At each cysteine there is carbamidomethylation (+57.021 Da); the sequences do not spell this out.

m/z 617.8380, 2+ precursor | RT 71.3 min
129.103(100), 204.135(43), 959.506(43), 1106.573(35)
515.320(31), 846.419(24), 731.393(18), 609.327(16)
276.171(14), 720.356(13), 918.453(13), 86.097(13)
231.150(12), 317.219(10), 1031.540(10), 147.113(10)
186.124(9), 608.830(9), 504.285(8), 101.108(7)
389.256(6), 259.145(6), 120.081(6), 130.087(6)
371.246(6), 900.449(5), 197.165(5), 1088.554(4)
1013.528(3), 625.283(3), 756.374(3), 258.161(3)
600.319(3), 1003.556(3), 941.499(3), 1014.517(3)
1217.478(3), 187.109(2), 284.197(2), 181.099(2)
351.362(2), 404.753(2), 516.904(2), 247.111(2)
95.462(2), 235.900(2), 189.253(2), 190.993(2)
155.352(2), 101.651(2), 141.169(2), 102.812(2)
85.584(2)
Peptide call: KFLDSEPTIGK [confident]
Modified residues: none; Molecular formula: C56H91N13O18; Monoisotopic mass: 1233.6605 Da; Matched intensity: 89%; Source protein: 5'-3' exoribonuclease 1 (XRN1, P22147); Location: 959-969; Species: Saccharomyces cerevisiae; Order not fixed by the main ion series: S5-E6, P7-T8
Explained peaks: 129.10 y1-H2O; 204.14 y2; 959.51 y9; 1106.57 y10; 515.32 y5; 846.42 y8; 731.39 y7; 609.33 prec-NH3++; 276.17 b2; 720.36 b6; 918.45 b8; 86.10 L/I immonium; 317.22 y3; 1031.54 b9; 147.11 y1; 186.12 y2-H2O; 608.83 prec-H2O++; 504.29 b4; 101.11 a1; 389.26 b3; 259.15 b2-NH3; 120.08 F immonium; 130.09 y1-NH3; 371.25 b3-H2O; 900.45 b8-H2O; 1088.55 b10; 1013.53 b9-H2O; 258.16 y5++; 941.50 y9-H2O; 1014.52 b9-NH3; 187.11 y2-NH3

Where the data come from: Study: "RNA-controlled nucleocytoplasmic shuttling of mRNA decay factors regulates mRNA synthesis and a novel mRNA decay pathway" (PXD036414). Origin (species): Saccharomyces cerevisiae. Experimental condition: treatment: anti-FLAG pull-down (bait Xrn1-FLAG); extract: SDS-PAGE in-gel tryptic digest. Peptides were generated by digestion with trypsin. Spectra were recorded on Q Exactive using HCD fragmentation.